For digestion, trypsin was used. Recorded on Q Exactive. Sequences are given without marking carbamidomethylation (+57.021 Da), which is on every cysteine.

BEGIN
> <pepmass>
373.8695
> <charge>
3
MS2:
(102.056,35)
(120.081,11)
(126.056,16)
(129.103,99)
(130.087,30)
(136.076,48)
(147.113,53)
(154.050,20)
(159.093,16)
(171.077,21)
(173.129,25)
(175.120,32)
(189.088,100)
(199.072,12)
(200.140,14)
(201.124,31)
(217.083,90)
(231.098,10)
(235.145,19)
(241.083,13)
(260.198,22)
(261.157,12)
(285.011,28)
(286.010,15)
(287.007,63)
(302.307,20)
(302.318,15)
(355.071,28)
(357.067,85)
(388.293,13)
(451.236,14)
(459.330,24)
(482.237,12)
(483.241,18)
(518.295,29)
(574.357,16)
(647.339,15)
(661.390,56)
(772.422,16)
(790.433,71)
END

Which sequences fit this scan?
ISEESDAKLK
Match confidence: near certain, 99%
Other possibilities: -

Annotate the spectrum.
Imm-E 102.06, y1-H2O 129.10, y1-NH3 130.09, y1 147.11, a2 173.13, b2 201.12, y2 260.20, y3 388.29, y8-H2O++ 451.24, y4 459.33, y5 574.36, y6 661.39, y7-H2O 772.42, y7 790.43